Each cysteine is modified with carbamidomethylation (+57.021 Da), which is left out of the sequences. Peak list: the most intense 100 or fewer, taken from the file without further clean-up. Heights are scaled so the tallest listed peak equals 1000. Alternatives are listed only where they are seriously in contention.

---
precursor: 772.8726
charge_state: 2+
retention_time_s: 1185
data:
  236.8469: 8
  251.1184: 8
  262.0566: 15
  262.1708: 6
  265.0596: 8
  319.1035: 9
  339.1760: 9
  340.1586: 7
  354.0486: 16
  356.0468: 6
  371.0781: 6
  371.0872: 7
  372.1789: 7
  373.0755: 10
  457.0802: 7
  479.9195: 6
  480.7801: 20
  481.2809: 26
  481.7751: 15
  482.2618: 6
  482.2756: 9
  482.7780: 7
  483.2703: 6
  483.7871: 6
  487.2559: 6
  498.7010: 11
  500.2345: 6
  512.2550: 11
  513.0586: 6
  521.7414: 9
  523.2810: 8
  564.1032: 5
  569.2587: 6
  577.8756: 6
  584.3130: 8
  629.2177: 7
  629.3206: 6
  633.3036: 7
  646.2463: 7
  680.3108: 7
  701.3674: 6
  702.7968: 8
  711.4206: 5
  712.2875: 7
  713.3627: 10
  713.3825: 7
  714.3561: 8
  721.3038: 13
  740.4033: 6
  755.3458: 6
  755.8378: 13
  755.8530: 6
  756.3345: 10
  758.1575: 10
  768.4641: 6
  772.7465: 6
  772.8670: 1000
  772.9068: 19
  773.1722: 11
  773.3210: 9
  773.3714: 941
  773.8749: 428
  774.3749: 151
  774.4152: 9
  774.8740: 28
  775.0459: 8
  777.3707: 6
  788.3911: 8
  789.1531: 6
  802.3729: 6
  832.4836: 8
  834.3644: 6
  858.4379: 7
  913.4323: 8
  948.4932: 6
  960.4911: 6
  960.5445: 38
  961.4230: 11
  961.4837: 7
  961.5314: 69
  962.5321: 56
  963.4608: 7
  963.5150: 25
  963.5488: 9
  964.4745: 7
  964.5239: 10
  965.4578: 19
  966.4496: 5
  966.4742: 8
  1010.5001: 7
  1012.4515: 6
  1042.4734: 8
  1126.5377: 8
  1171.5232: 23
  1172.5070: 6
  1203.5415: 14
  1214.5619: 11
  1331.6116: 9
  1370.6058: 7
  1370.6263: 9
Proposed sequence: no reliable match

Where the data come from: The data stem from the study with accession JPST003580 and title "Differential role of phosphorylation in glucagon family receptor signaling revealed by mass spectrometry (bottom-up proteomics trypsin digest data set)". Source species: Homo sapiens. Sample details: strain: FreeStyle 293-F; material: cells; treatment: vehicle (DMSO); time: 10 min. Digestion of the proteins employed trypsin.